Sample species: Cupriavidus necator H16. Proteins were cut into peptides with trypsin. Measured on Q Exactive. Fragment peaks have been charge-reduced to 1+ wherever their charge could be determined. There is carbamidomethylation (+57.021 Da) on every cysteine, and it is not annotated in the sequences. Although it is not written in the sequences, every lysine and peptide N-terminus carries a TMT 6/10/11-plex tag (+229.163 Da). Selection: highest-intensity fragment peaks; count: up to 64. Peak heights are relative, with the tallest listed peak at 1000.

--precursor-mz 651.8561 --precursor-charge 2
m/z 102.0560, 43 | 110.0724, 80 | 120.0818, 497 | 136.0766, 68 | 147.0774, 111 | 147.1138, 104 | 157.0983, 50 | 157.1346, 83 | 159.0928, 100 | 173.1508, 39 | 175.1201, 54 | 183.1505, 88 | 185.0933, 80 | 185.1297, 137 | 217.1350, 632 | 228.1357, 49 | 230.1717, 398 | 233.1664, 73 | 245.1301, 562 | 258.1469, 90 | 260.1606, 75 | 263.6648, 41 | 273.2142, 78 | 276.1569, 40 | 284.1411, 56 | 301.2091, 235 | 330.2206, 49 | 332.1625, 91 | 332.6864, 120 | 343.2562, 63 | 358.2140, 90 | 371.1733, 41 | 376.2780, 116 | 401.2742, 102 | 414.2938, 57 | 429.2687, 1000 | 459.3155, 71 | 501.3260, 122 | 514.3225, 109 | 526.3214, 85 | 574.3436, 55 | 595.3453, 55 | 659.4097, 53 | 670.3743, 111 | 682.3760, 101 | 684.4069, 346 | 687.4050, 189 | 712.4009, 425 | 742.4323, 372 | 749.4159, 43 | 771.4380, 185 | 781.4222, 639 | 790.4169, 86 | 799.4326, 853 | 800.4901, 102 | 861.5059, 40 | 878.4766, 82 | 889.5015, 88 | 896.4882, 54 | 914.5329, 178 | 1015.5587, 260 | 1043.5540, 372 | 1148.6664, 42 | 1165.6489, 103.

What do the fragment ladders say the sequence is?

Taking the precursor at m/z 651.8561 with its charge of 2+, we get a neutral mass of 1301.698 Da.

b ladder (N-terminus first), start = proton (1.007):
b1 301.2091: +300.2018 = A with the terminal +229.16
b2 429.2687: +128.0596 = Q
b3 526.3214: +97.0527 = P
b4 712.4009: +186.0795 = W
b5 799.4326: +87.0317 = S
b6 896.4882: +97.0556 = P
b7 1043.5540: +147.0658 = F
(MH+ - H2O) less the final b ion: 241.14 = tentatively L/I + Q, order unknown

Combined: AQPWSPF[241.14]. These steps give only the mass of each gap.

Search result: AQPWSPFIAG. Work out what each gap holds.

Gap 241.14 -> IAG (241.143)
The peptide's calculated mass is 1301.697 Da.

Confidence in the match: 99%
Interpreted peaks:
- imm(F), 120.0818
- y2, 147.0774
- internal-SP-CO, 157.0983
- internal-IA-CO, 157.1346
- imm(W), 159.0928
- internal-SP, 185.0933
- internal-IA, 185.1297
- internal-PF-CO, 217.1350
- intact tag, 230.1717
- internal-PF, 245.1301
- y3, 260.1606
- a1, 273.2142
- internal-PW, 284.1411
- b1, 301.2091
- internal-SPF, 332.1625
- internal-PFI, 358.2140
- internal-PWS, 371.1733
- a2, 401.2742
- b2, 429.2687
- b3, 526.3214
- a4, 684.4069
- b4, 712.4009
- a5, 771.4380
- b5-H2O, 781.4222
- b5, 799.4326
- b6-H2O, 878.4766
- b6, 896.4882
- a7, 1015.5587
- b7, 1043.5540